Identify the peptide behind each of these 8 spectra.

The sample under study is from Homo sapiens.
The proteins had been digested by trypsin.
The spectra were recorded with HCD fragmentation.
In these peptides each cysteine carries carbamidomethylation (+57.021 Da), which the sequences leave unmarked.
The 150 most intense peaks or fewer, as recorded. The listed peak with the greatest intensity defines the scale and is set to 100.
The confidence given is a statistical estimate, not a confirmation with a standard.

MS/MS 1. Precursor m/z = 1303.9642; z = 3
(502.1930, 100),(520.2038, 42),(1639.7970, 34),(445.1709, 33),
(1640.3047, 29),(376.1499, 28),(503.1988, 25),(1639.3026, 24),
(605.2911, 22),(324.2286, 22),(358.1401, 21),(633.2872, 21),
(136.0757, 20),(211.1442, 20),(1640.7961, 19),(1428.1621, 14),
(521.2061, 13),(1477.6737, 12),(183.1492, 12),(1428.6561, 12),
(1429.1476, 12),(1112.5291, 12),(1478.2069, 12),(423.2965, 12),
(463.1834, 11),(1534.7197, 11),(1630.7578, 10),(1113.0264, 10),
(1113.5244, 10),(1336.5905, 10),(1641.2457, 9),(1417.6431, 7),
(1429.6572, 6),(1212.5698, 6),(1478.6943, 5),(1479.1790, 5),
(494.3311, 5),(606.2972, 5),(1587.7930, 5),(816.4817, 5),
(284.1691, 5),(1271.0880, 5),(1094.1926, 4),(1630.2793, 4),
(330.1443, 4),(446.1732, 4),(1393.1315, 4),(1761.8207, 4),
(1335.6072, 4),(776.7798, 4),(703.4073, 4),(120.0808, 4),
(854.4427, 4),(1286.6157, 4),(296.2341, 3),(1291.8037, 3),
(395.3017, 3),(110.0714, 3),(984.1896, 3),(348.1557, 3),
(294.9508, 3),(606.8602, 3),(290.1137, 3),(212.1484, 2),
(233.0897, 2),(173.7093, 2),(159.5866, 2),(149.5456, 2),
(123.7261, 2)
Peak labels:
mz,ion
284.1691,y2 +HK
1286.6157,y11
1417.6431,y12 +M
1112.5291,y20++
1212.5698,y22++ +TV
1335.6072,y24++ +MD
1428.1621,y26++ +AN
1477.6737,y27++ +V
1639.3026,y30++ +PII
376.1499,b3 +(pyro)-QTY
463.1834,b4 +S
520.2038,b5 +G
633.2872,b6 +I
1587.7930,b15
1630.2793,y30-H2O++
1630.7578,y30-NH3++
358.1401,b3-H2O
445.1709,b4-H2O
502.1930,b5-H2O
348.1557,a3
605.2911,a6
183.1492,internal IP-CO
211.1442,internal IP
324.2286,internal IPI
423.2965,internal PIIV
494.3311,internal PIIVA
110.0714,imm. H
120.0808,imm. F
136.0757,imm. Y
212.1484,internal IP iso1
446.1732,b4-H2O iso1
503.1988,b5-H2O iso1
521.2061,b5 iso1
606.2972,a6 iso1
1113.0264,y20++ iso1
1113.5244,y20++ iso2
1428.6561,y26++ iso1
1429.1476,y26++ iso2
1429.6572,y26++ iso3
1639.7970,y30++ iso1
1640.3047,y30++ iso2
1640.7961,y30++ iso3
Sequences that fit: {"(pyro)-QTYSGIPIIVANMDTVGTFEMAAVMSQHSMFTAIHK": "90%"}
Modifications: cyclisation to pyroglutamate on the N-terminus | Elemental formula: C173H269N43O52S4

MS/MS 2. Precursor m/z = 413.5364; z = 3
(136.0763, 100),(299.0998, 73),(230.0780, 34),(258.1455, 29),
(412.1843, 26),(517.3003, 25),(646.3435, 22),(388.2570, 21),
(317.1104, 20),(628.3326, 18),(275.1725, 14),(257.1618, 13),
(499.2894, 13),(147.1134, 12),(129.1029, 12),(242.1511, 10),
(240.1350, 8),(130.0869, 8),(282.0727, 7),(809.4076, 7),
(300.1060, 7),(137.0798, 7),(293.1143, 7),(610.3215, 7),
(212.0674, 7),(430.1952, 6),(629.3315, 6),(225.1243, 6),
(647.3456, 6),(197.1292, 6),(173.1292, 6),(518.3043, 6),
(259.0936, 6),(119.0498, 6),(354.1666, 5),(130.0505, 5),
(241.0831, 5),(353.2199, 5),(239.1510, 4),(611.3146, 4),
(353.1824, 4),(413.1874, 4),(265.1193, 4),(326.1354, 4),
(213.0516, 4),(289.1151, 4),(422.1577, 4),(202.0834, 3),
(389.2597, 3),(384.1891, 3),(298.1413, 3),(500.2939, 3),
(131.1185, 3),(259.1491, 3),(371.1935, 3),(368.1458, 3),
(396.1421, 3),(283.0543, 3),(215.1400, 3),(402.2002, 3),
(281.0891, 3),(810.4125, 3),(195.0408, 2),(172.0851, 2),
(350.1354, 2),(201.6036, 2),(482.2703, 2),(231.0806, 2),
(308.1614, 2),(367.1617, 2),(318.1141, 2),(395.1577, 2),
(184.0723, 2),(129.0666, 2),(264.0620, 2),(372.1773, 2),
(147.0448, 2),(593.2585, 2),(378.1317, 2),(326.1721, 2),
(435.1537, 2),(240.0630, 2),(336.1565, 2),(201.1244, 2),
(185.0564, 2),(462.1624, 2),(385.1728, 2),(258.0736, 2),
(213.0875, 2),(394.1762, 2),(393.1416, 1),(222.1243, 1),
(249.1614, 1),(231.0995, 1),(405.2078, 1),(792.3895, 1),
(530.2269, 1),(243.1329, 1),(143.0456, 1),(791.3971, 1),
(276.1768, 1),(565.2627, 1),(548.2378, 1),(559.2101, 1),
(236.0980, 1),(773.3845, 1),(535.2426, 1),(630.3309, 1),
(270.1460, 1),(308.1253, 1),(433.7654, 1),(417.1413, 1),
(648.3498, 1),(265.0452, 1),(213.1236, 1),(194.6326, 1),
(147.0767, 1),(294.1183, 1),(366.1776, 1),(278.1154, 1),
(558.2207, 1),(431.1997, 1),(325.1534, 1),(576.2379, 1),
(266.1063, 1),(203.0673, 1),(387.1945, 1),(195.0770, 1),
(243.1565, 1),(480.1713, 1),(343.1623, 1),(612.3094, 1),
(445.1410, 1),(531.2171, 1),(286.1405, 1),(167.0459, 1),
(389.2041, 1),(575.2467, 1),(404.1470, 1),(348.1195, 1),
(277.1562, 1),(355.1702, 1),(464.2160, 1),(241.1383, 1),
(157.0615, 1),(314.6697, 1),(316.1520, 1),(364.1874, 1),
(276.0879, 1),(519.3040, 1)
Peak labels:
mz,ion
147.1134,y1 +K
275.1725,y2 +Q
388.2570,y3 +L
194.6326,y3++
517.3003,y4 +E
646.3435,y5 +E
809.4076,y6 +Y
405.2078,y6++
230.0780,b2 +ND
317.1104,b3 +S
430.1952,b4 +I
593.2585,b5 +Y
129.1029,y1-H2O
130.0869,y1-NH3
257.1618,y2-H2O
258.1455,y2-NH3
499.2894,y4-H2O
628.3326,y5-H2O
314.6697,y5-H2O++
791.3971,y6-H2O
212.0674,b2-H2O
213.0516,b2-NH3
299.0998,b3-H2O
575.2467,b5-H2O
576.2379,b5-NH3
202.0834,a2
289.1151,a3
402.2002,a4
565.2627,a5
173.1292,internal SI-CO
185.0564,internal DS-H2O
201.1244,internal SI
203.0673,internal DS
215.1400,internal EL-CO
225.1243,internal EL-H2O
231.0995,internal EE-CO
241.0831,internal EE-H2O
242.1511,internal LQ
243.1329,internal EL
249.1614,internal IY-CO
259.0936,internal EE
265.1193,internal YE-CO
277.1562,internal IY
293.1143,internal YE
298.1413,internal DSI-H2O
316.1520,internal DSI
353.1824,internal ELQ-H2O
354.1666,internal EEL-H2O
364.1874,internal SIY
371.1935,internal ELQ
372.1773,internal EEL
404.1470,internal YEE-H2O
422.1577,internal YEE
535.2426,internal IYEE
136.0763,imm. Y
137.0798,imm. Y iso1
231.0806,b2 iso1
243.1565,internal LQ iso1
259.1491,y2-NH3 iso1
276.1768,y2 iso1
294.1183,internal YE iso1
300.1060,b3-H2O iso1
318.1141,b3 iso1
355.1702,internal EEL-H2O iso1
389.2597,y3 iso1
431.1997,b4 iso1
500.2939,y4-H2O iso1
518.3043,y4 iso1
519.3040,y4 iso2
629.3315,y5-H2O iso1
630.3309,y5-H2O iso2
647.3456,y5 iso1
648.3498,y5 iso2
810.4125,y6 iso1
Sequences that fit: {"NDSIYEELQK": "99%"}
Modifications: none | Elemental formula: C53H83N13O21

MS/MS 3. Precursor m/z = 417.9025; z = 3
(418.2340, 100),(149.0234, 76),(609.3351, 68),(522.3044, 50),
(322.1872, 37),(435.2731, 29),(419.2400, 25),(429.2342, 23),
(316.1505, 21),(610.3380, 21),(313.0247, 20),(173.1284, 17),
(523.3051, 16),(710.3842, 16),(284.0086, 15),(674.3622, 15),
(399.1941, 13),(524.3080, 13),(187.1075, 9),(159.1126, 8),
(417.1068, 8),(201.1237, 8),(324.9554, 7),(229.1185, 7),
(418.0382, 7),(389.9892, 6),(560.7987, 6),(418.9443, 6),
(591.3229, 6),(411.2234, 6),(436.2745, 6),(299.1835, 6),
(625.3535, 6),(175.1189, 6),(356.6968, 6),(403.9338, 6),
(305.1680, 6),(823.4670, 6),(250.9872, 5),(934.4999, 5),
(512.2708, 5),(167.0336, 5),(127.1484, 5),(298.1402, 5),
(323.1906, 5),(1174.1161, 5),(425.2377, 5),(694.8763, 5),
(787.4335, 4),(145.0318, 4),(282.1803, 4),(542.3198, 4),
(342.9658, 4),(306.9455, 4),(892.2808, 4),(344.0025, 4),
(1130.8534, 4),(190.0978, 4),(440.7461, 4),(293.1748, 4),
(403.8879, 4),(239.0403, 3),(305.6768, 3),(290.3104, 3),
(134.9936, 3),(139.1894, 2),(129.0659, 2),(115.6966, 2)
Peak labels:
mz,ion
175.1189,y1 +R
322.1872,y2 +F
435.2731,y3 +L
522.3044,y4 +S
609.3351,y5 +S
305.1680,y5++
710.3842,y6 +T
823.4670,y7 +L
201.1237,b2 +LS
429.2342,b4 +VE
542.3198,b5 +L
591.3229,y5-H2O
934.4999,y8-H2O
560.7987,y10-H2O++
282.1803,b3-H2O
411.2234,b4-H2O
625.3535,b6-H2O
173.1284,a2
159.1126,internal SV-CO
187.1075,internal SV
229.1185,internal VE
298.1402,internal SVE-H2O
316.1505,internal SVE
323.1906,y2 iso1
436.2745,y3 iso1
523.3051,y4 iso1
610.3380,y5 iso1
Sequences that fit: {"LSVELTSSLFR": "99%"}
Modifications: none | Elemental formula: C56H94N14O18

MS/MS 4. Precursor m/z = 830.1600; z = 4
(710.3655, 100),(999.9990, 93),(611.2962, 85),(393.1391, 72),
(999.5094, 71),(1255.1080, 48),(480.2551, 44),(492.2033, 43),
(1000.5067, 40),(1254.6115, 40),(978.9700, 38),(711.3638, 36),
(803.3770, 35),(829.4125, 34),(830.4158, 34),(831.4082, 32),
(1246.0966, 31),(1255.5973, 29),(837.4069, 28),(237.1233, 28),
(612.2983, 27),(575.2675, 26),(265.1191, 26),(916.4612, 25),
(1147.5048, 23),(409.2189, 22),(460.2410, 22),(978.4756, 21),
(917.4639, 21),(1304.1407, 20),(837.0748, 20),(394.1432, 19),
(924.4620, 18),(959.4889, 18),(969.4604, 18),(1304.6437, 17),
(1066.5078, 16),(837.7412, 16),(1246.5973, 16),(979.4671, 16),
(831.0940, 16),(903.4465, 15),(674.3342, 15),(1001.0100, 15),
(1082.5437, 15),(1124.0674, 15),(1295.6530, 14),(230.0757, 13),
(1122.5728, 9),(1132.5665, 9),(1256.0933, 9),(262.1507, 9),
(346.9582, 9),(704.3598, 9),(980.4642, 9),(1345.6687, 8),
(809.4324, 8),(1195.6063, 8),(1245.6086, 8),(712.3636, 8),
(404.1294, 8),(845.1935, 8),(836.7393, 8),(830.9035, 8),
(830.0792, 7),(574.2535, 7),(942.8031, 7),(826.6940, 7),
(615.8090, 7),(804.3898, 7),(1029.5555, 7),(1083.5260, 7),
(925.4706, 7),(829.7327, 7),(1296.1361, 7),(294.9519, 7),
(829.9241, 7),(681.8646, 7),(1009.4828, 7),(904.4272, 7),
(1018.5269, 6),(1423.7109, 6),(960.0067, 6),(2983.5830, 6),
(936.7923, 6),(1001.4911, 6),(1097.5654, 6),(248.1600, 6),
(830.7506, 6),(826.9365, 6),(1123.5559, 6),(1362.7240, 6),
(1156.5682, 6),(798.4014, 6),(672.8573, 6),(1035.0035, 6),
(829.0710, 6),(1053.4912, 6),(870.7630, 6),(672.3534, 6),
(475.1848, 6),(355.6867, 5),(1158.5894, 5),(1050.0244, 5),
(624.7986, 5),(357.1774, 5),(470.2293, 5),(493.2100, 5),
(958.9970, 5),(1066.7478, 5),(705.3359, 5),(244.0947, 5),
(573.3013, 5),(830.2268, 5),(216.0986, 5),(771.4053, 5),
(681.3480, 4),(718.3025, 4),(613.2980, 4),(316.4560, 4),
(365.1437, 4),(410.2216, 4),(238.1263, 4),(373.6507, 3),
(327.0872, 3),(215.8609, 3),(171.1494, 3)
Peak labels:
mz,ion
262.1507,y2 +SR
409.2189,y3 +F
480.2551,y4 +A
611.2962,y5 +M
710.3655,y6 +V
355.6867,y6++
809.4324,y7 +V
924.4620,y8 +D
1053.4912,y9 +E
978.4756,y18++
1035.0035,y19++ +L
265.1191,b2 +TY
1132.5665,b22++
1254.6115,b24++ +ED
1304.1407,b25++ +V
969.4604,y18-H2O++
573.3013,b6-H2O
1123.5559,b22-H2O++
1124.0674,b22-NH3++
1245.6086,b24-H2O++
1246.0966,b24-NH3++
237.1233,a2
357.1774,internal IDQ
238.1263,a2 iso1
410.2216,y3 iso1
612.2983,y5 iso1
613.2980,y5 iso2
711.3638,y6 iso1
712.3636,y6 iso2
925.4706,y8 iso1
978.9700,y18++ iso1
979.4671,y18++ iso2
1246.5973,b24-NH3++ iso1
1255.1080,b24++ iso1
1304.6437,b25++ iso1
Sequences that fit: {"TYAGVVNSQLSQLPPHSIDQGAEDVVMAFSR at M+1": "85%"}
Modifications: none | Elemental formula: C144H226N40O48S

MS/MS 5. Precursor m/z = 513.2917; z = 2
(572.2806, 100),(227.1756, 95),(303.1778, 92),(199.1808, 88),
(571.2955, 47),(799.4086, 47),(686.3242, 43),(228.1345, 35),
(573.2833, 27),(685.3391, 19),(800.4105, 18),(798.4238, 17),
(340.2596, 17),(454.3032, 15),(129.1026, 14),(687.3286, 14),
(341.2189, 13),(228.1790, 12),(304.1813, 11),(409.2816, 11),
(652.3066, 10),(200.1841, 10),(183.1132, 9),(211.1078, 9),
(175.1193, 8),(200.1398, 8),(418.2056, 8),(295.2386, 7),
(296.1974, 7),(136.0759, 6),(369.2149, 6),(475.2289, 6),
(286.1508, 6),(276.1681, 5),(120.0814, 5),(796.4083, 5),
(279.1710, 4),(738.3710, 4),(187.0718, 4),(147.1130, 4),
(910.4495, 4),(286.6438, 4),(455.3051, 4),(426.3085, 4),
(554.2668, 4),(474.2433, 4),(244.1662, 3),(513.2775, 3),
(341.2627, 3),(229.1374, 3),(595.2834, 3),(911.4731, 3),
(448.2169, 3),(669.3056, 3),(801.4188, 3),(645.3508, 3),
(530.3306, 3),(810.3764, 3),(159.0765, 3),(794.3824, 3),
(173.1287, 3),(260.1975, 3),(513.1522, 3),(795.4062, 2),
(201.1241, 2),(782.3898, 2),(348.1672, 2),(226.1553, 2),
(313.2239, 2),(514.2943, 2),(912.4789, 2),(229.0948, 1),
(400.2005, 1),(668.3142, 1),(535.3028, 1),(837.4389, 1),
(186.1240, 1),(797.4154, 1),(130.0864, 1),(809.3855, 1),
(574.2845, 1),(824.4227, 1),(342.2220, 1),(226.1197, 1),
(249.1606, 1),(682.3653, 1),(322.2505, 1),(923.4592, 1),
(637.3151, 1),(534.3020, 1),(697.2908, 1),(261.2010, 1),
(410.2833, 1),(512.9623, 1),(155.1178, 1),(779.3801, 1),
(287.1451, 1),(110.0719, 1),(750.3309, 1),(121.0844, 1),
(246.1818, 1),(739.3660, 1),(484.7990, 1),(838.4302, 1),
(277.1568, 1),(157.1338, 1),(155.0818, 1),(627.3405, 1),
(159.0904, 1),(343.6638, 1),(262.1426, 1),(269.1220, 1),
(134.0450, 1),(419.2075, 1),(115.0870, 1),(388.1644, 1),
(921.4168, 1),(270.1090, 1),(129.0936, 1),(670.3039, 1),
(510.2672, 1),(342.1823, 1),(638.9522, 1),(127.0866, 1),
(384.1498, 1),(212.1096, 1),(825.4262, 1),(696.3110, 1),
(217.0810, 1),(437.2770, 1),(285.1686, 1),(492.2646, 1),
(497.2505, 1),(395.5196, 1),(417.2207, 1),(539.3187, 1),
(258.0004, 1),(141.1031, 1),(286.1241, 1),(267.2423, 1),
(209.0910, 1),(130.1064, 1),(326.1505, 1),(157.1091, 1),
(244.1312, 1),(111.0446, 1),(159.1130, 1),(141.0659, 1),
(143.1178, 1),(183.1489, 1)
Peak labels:
mz,ion
175.1193,y1 +R
303.1778,y2 +Q
418.2056,y3 +N(deam)
475.2289,y4 +G
572.2806,y5 +P
286.6438,y5++
686.3242,y6 +N
343.6638,y6++
799.4086,y7 +L
227.1756,b2 +LL
340.2596,b3 +L
454.3032,b4 +N
157.1091,y1-H2O
285.1686,y2-H2O
286.1508,y2-NH3
322.2505,b3-H2O
437.2770,b4-NH3
199.1808,a2
426.3085,a4
127.0866,internal PG-CO
155.0818,internal PG
200.1398,internal LN-CO
228.1345,internal LN
270.1090,internal PGN(deam)
341.2189,internal LLN
384.1498,internal NPGN(deam)
200.1841,a2 iso1
228.1790,b2 iso1
229.1374,internal LN iso1
287.1451,y5++ iso1
304.1813,y2 iso1
341.2627,b3 iso1
342.2220,internal LLN iso1
419.2075,y3 iso1
455.3051,b4 iso1
573.2833,y5 iso1
574.2845,y5 iso2
687.3286,y6 iso1
800.4105,y7 iso1
801.4188,y7 iso2
Sequences that fit: {"LLLNPGN(deam)QR": "99%"}
Modifications: deamidation on N7 | Elemental formula: C44H76N14O14

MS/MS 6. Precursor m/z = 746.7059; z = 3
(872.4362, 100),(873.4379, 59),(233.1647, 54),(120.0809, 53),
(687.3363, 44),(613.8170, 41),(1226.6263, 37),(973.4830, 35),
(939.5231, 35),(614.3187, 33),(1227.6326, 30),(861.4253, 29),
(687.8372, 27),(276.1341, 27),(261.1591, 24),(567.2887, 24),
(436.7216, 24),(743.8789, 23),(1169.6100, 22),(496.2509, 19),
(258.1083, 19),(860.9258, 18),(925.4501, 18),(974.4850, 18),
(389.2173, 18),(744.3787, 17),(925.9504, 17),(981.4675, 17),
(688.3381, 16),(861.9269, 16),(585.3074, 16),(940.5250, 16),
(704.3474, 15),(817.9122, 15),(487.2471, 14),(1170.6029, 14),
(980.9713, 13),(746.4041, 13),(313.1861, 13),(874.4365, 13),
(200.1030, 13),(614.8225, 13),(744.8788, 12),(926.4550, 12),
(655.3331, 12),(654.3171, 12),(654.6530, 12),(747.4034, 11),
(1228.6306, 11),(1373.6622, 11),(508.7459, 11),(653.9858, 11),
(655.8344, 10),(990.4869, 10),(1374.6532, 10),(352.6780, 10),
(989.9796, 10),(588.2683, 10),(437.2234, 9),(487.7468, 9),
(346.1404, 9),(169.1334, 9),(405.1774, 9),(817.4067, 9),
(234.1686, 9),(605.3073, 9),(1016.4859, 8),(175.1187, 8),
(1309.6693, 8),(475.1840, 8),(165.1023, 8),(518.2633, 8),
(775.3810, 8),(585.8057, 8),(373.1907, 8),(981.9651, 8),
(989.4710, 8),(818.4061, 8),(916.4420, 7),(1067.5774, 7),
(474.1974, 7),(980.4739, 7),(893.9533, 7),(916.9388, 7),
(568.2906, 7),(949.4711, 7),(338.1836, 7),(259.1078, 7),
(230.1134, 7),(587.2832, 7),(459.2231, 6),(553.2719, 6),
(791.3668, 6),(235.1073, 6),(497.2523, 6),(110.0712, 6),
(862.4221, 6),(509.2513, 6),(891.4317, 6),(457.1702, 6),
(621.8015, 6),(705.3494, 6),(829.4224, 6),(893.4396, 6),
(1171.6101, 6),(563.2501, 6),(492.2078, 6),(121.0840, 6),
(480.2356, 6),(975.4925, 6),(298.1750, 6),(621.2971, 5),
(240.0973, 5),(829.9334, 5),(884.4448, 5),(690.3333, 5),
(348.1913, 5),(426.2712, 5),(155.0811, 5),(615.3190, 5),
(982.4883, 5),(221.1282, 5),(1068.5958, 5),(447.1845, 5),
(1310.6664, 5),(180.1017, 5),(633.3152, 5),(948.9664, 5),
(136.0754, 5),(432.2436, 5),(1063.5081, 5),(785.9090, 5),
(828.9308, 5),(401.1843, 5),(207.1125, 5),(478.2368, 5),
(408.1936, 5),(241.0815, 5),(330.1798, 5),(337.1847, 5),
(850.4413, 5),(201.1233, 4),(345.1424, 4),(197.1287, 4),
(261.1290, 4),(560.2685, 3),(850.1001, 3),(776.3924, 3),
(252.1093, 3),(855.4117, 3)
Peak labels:
mz,ion
175.1187,y1 +R
338.1836,y2 +Y
496.2509,y4 +GT
567.2887,y5 +A
704.3474,y6 +H
352.6780,y6++
775.3810,y7 +A
872.4362,y8 +P
436.7216,y8++
973.4830,y9 +T
487.2471,y9++
1169.6100,y11 +PV
585.3074,y11++
1226.6263,y12 +G
613.8170,y12++
1373.6622,y13 +M(ox)
687.3363,y13++
743.8789,y14++ +I
817.4067,y15++ +F
860.9258,y16++ +S
925.4501,y17++ +E
989.4710,y18++ +Q
261.1591,b2 +IF
389.2173,b3 +Q
518.2633,b4 +E
478.2368,y4-H2O
855.4117,y8-NH3
605.3073,y12-NH3++
1309.6693,y13-CH4SO
655.3331,y13-CH4SO++
828.9308,y16-CH4SO++
916.4420,y17-H2O++
980.4739,y18-H2O++
980.9713,y18-NH3++
587.2832,b5-H2O
588.2683,b5-NH3
891.4317,b17-H2O++
233.1647,a2
155.0811,internal GP
169.1334,internal PV-CO
197.1287,internal PV
201.1233,internal VT
207.1125,internal SF-CO
230.1134,internal AGT
235.1073,internal SF
240.0973,internal QE-H2O
258.1083,internal QE
261.1290,internal IM(ox)
276.1341,internal FQ
298.1750,internal PVT
330.1798,internal SFI-H2O
345.1424,internal QES
348.1913,internal SFI
401.1843,internal M(ox)GPV
405.1774,internal FQE
408.1936,internal FIM(ox)
492.2078,internal FQES
110.0712,imm. H
120.0809,imm. F
136.0754,imm. Y
121.0840,imm. F iso1
234.1686,a2 iso1
437.2234,y8++ iso1
487.7468,y9++ iso1
497.2523,y4 iso1
568.2906,y5 iso1
585.8057,y11++ iso1
614.3187,y12++ iso1
614.8225,y12++ iso2
615.3190,y12++ iso3
655.8344,y13-CH4SO++ iso1
687.8372,y13++ iso1
688.3381,y13++ iso2
705.3494,y6 iso1
744.3787,y14++ iso1
744.8788,y14++ iso2
817.9122,y15++ iso1
861.4253,y16++ iso1
861.9269,y16++ iso2
862.4221,y16++ iso3
873.4379,y8 iso1
874.4365,y8 iso2
916.9388,y17-H2O++ iso1
925.9504,y17++ iso1
926.4550,y17++ iso2
974.4850,y9 iso1
975.4925,y9 iso2
981.4675,y18-NH3++ iso1
981.9651,y18-NH3++ iso2
989.9796,y18++ iso1
990.4869,y18++ iso2
1227.6326,y12 iso1
1228.6306,y12 iso2
1310.6664,y13-CH4SO iso1
Sequences that fit: {"IFQESFIM(ox)GPVTPAHAGTYR": "99%"}
Modifications: oxidation on M8 | Elemental formula: C102H152N26O29S

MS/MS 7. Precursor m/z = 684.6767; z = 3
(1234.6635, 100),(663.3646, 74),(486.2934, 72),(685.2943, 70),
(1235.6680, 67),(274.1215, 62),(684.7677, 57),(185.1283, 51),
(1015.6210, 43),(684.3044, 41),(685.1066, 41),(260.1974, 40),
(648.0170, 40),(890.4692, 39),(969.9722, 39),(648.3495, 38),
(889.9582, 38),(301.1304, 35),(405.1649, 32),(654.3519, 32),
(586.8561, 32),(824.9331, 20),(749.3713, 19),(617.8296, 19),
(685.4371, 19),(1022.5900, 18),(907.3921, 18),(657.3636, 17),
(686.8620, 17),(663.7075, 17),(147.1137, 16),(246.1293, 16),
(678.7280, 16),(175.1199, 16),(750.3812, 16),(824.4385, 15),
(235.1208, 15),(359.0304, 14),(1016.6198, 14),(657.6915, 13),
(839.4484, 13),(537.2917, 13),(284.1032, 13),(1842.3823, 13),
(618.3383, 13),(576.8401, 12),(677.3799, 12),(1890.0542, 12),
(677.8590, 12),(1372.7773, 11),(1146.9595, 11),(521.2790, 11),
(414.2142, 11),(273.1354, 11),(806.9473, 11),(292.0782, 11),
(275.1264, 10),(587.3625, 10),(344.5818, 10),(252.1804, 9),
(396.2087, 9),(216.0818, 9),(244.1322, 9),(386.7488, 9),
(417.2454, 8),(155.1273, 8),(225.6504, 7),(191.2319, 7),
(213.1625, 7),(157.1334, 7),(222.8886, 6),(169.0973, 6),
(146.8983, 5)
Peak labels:
mz,ion
147.1137,y1 +K
260.1974,y2 +L
486.2934,y4 +PE
1022.5900,y8
1234.6635,y10 +PD
617.8296,y10++
824.4385,y13++ +LYH
889.9582,y14++ +M
969.9722,y15++ +C
274.1215,b2 +LC
405.1649,b3 +M
677.8590,y11-NH3++
246.1293,a2
414.2142,internal LYH
537.2917,internal DKHR
749.3713,internal PDKHRD
275.1264,b2 iso1
750.3812,internal PDKHRD iso1
824.9331,y13++ iso1
1235.6680,y10 iso1
Sequences that fit: {"LCMLYHPDKHRDPELK": "99%"}
Modifications: only the fixed ones | Elemental formula: C90H142N26O25S2

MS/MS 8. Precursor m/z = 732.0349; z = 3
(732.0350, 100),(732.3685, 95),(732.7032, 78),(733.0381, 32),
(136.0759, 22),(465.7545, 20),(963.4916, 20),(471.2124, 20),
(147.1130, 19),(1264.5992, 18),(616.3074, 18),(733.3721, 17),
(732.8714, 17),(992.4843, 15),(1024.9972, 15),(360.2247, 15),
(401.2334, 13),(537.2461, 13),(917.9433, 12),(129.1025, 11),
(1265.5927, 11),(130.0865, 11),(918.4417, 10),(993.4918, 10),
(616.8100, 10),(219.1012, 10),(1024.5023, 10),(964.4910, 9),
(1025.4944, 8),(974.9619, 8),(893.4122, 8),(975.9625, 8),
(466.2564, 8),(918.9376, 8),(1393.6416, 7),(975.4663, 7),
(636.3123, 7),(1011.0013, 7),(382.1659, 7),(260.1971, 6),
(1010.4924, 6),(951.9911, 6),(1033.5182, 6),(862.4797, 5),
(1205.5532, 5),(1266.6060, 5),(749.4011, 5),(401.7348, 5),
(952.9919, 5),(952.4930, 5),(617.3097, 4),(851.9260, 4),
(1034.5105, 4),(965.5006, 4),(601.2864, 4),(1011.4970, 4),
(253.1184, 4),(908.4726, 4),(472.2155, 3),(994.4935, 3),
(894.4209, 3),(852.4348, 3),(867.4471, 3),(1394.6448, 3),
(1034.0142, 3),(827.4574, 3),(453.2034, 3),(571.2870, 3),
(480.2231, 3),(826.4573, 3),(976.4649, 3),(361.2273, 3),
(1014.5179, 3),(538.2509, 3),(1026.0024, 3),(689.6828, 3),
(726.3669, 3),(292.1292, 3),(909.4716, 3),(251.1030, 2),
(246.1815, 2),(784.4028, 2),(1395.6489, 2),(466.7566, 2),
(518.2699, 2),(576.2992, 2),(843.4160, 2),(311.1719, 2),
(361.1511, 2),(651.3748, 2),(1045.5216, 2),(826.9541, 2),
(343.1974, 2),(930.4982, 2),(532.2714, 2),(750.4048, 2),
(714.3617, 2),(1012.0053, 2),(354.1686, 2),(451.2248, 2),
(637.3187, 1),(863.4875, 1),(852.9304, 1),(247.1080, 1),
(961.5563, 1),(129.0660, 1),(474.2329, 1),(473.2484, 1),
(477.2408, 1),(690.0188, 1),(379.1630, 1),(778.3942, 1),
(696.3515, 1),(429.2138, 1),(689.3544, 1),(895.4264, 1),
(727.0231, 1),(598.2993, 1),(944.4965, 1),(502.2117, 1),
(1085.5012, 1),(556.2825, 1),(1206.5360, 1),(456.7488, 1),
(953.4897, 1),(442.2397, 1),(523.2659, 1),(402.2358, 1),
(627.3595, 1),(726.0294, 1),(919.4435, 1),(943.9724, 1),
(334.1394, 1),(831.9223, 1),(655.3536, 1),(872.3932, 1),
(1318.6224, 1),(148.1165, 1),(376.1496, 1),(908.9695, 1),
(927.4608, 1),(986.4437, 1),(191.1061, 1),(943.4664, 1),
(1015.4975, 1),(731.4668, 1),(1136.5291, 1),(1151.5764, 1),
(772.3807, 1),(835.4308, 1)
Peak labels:
mz,ion
147.1130,y1 +K
246.1815,y2 +V
360.2247,y3 +N
532.2714,y5 +GD
401.2334,y7++ +IR
930.4982,y8 +E
465.7545,y8++
1045.5216,y9 +D
523.2659,y9++
616.3074,y10++ +W
851.9260,y14++
908.4726,y15++ +L
951.9911,y16++ +S
1033.5182,y17++ +Y
129.0660,b2 +GA
292.1292,b3 +Y
379.1630,b4 +S
963.4916,b9
1264.5992,b11 +WD
1393.6416,b12 +E
831.9223,b14++ +IR
917.9433,b16++ +GD
974.9619,b17++ +N
1024.5023,b18++ +V
129.1025,y1-H2O
130.0865,y1-NH3
343.1974,y3-NH3
456.7488,y8-H2O++
843.4160,y14-NH3++
943.4664,y16-NH3++
361.1511,b4-H2O
474.2329,b5-H2O
473.2484,b9-H2O++
1015.4975,b18-H2O++
726.0294,precursor-H2O+++
726.3669,precursor-NH3+++
732.0350,precursor+++
251.1030,internal YS
442.2397,internal IRGD
136.0759,imm. Y
148.1165,y1 iso1
361.2273,y3 iso1
401.7348,y7++ iso1
402.2358,y7++ iso2
466.2564,y8++ iso1
466.7566,y8++ iso2
616.8100,y10++ iso1
617.3097,y10++ iso2
732.3685,precursor+++ iso1
732.7032,precursor+++ iso2
733.0381,precursor+++ iso3
852.4348,y14++ iso1
852.9304,y14++ iso2
908.9695,y15++ iso1
918.4417,b16++ iso1
918.9376,b16++ iso2
919.4435,b16++ iso3
943.9724,y16-NH3++ iso1
952.4930,y16++ iso1
952.9919,y16++ iso2
953.4897,y16++ iso3
964.4910,b9 iso1
965.5006,b9 iso2
975.4663,b17++ iso1
975.9625,b17++ iso2
976.4649,b17++ iso3
1024.9972,b18++ iso1
1025.4944,b18++ iso2
1026.0024,b18++ iso3
1034.0142,y17++ iso1
1034.5105,y17++ iso2
1265.5927,b11 iso1
1266.6060,b11 iso2
1394.6448,b12 iso1
1395.6489,b12 iso2
Sequences that fit: {"GAYSLSIRDWDEIRGDNVK": "99%"}
Modifications: none | Elemental formula: C95H148N28O32